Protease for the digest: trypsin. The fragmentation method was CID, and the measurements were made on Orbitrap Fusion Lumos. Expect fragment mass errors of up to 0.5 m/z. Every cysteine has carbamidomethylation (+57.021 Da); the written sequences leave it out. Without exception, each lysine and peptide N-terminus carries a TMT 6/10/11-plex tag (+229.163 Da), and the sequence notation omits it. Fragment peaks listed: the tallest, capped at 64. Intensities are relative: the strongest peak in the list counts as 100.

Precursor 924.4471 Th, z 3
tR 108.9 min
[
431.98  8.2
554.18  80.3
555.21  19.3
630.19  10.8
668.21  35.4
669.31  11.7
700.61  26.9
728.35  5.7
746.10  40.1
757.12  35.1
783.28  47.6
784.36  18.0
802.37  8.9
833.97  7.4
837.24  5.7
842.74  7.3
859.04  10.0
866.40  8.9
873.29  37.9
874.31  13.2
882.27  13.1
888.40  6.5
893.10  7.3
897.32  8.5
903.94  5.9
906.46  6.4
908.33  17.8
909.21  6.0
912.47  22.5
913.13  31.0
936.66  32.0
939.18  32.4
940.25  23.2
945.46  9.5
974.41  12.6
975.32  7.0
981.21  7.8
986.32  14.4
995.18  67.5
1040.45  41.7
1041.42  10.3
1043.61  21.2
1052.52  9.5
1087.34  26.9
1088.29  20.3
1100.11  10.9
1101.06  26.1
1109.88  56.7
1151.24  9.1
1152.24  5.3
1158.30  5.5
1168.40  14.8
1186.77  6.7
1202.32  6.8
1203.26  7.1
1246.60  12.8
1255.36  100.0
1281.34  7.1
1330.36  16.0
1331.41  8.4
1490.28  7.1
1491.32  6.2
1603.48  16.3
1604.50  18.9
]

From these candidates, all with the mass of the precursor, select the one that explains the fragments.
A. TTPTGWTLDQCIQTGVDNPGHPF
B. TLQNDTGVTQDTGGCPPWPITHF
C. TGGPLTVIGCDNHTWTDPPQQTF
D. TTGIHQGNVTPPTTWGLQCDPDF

Option: A; peptide: TTPTGWTLDQCIQTGVDNPGHPF. Matched b and y ions per candidate: 19 for A, 5 for B, 1 for C and 4 for D.

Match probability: 99%
Assigned peaks: 1255.36 is b_21^2, 554.18 is y_5, 995.18 is b_16^2, 1109.88 is b_18^2, 783.28 is y_7, 1040.45 is y_10, 746.10 is b_11^2, 873.29 is b_6, 668.21 is y_6, 939.18 is y_9, 936.66 is b_15-H2O^2, 1087.34 is b_8, 940.25 is y_9 M+1, 1088.29 is b_8 M+1, 555.21 is y_5 M+1, 1604.50 is b_12 M+1, 784.36 is y_7 M+1, 1603.48 is b_12, 1330.36 is b_10, 1168.40 is y_11, 874.31 is b_6 M+1, 882.27 is y_8, 974.41 is b_7, 669.31 is y_6 M+1, 630.19 is b_4, 1041.42 is y_10 M+1, 1052.52 is b_17^2, 945.46 is b_15^2, 802.37 is b_12^2, 866.40 is b_13^2, 1331.41 is b_10 M+1, 431.98 is b_2, 833.97 is y_15-H2O^2, 842.74 is y_15^2, 1281.34 is y_12, 975.32 is b_7 M+1, 1202.32 is b_9, 1186.77 is b_20^2, 1158.30 is b_19^2